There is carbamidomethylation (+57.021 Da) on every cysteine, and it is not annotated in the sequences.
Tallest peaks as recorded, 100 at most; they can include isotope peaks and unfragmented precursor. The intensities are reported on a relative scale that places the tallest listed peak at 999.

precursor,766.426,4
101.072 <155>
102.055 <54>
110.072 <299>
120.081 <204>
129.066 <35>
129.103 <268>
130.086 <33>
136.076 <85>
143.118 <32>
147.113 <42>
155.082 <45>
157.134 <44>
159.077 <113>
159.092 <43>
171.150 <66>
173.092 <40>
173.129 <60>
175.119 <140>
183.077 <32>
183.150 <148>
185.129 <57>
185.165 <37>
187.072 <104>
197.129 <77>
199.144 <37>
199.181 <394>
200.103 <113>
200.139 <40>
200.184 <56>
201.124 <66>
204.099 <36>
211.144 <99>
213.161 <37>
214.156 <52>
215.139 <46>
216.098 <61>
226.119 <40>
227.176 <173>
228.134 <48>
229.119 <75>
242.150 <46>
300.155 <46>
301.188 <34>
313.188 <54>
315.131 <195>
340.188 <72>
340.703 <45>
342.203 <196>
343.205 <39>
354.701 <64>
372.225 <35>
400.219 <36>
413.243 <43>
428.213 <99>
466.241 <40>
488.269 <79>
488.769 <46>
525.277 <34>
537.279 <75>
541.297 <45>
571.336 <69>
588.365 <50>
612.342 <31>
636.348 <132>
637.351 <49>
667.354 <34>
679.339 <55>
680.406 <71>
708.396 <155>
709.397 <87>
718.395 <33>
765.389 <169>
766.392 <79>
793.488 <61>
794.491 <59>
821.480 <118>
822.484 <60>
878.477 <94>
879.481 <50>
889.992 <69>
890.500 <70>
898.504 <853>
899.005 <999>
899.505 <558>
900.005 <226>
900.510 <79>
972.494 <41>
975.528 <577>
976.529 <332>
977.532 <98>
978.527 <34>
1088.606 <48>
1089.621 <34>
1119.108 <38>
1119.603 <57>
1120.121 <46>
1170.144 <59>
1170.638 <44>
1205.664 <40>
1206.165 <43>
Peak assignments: y_1 175.119, y_3 466.241, y_4 537.279, y_5 636.348, y_7 878.477, y_8 975.528, y_8^2+ 488.269, y_9 1088.606, y_15^2+ 898.504, y_18^3+ 708.396, y_20^2+ 1119.108, b_2 227.176, b_3 342.203, b_4 413.243, b_5 541.297, y_15-17^2+ 889.992, b_23-17^2+ 1205.664, a_2 199.181, internal AT-18 155.082, internal LA-28 157.134, internal TG 159.077, internal AT 173.092, internal LP-28 183.150, internal LA 185.129, internal IV-28 185.165, internal DA 187.072, internal AQ 200.103, internal LD-28 201.124, internal LP 211.144, internal IV 213.161, internal QL-28 214.156, internal TGG 216.098, internal GGI 228.134, internal LD 229.119, internal QL 242.150, internal LDA 300.155, internal AQL 313.188, internal DAQ 315.131, internal PLE 340.188, internal LDAQ 428.213, internal PRLGF 571.336, Q immonium 101.072, E immonium 102.055, H immonium 110.072, F immonium 120.081, Y immonium 136.076, a_2 M+1 200.184, b_3 M+1 343.205, y_8^2+ M+1 488.769, y_5 M+1 637.351, y_7 M+1 879.481, y_15-17^2+ M+1 890.500, y_15^2+ M+1 899.005, y_15^2+ M+2 899.505, y_15^2+ M+3 900.005, y_8 M+1 976.529, y_8 M+2 977.532, y_8 M+3 978.527, y_20^2+ M+1 1119.603, b_23-17^2+ M+1 1206.165
Plausible peptides:
1. LLDAQLATGGIVDPRLGFHLPLEVAYQR (confidence 99%)
PTMs: none
Molecular formula: C140H224N38O39
Calculated mass: 3061.6713 Da
Intensity explained: 78%
From protein: Plectin (PLEC, Q15149)
Protein positions: 3936-3963
Organism: Homo sapiens
Precursor neutral mass: 3061.675 Da

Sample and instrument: The analysed material came from Homo sapiens. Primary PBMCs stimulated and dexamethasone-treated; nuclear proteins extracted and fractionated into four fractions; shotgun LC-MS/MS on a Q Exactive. Sample conditions: material: peripheral blood mononuclear cells; treatment: inflammatory stimulation plus dexamethasone; extract: nuclear proteins; method: Q Exactive LC-MS/MS. Proteolytic enzyme: trypsin. These are HCD spectra.